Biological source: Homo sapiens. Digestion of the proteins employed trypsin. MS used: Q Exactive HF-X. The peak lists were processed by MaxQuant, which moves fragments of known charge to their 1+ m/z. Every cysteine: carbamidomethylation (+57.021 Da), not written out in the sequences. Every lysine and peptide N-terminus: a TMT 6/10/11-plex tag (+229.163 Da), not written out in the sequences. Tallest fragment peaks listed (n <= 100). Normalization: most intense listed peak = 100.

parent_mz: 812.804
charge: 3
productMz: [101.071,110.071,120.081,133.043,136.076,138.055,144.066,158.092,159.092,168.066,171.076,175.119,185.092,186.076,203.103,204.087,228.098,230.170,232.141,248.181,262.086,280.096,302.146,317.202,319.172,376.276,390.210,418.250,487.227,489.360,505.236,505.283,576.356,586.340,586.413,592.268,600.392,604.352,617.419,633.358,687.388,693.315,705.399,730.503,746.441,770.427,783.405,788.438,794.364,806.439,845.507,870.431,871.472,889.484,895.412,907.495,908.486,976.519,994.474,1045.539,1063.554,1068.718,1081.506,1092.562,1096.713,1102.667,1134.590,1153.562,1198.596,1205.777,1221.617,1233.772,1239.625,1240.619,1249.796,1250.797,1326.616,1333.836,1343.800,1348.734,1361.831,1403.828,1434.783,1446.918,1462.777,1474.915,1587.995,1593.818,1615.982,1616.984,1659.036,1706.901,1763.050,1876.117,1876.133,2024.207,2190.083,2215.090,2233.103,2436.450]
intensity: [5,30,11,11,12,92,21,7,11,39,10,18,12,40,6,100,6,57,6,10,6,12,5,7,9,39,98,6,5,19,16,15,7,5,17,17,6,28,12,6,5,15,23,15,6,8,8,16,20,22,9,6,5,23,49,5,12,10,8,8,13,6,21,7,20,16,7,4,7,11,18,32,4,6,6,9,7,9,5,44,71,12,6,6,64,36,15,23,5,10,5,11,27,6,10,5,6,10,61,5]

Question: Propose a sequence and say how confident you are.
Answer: SKLWEMDNMLIQIK
P(correct): 99%

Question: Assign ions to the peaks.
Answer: 376.28 (y1) | 489.36 (y2) | 617.42 (y3) | 730.50 (y4) | 317.20 (b1) | 1102.67 (b5) | 1348.73 (b7) | 1462.78 (b8) | 1593.82 (b9) | 1706.90 (b10) | 600.39 (y3-NH3) | 1434.78 (a8) | 101.07 (imm(Q)) | 159.09 (imm(W)) | 230.17 (whole tag)